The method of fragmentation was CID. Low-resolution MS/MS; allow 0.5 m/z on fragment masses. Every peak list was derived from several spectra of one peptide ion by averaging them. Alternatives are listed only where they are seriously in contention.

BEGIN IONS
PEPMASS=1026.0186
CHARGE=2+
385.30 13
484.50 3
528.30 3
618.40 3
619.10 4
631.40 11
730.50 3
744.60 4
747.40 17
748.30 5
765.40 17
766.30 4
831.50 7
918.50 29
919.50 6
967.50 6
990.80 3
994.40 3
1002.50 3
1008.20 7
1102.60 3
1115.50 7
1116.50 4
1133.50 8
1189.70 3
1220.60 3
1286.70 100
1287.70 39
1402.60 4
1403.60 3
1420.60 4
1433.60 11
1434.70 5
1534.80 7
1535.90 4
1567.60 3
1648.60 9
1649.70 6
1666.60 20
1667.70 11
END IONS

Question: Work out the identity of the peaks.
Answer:
385.30 y3
484.50 y4
631.40 y5
744.60 y6
831.50 y7
918.50 y8
1102.60 y10
1189.70 y11
1286.70 y12
1433.60 y13
1534.80 y14
618.40 b5
765.40 b6
1133.50 b10
1220.60 b11
1420.60 b13
1567.60 b14
1666.60 b15
747.40 b6-18
1002.50 b9-18
1115.50 b10-18
1402.60 b13-18
1648.60 b15-18
766.30 b6 isotope
919.50 y8 isotope
1287.70 y12 isotope
1434.70 y13 isotope
1535.90 y14 isotope
1667.70 b15 isotope

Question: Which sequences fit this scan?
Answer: DC[+57.0215]LQTFPSAISSIM[+15.9949]VPLR
Probability: 0.99

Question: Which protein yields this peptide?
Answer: Intracellular protein transport protein uso1 (uso1, Q09857), residues 152 to 169.

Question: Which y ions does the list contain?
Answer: y3, y4, y5, y6, y7, y8, y10, y11, y12, y13 and y14.

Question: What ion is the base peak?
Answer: The peak at m/z 1286.70 is the ion y12, which here means the last 12 residues (PSAISSIMVPLR), charge 1+.

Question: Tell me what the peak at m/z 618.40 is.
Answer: The m/z 618.40 peak is b5, meaning the first 5 residues (DCLQT), charge 1+.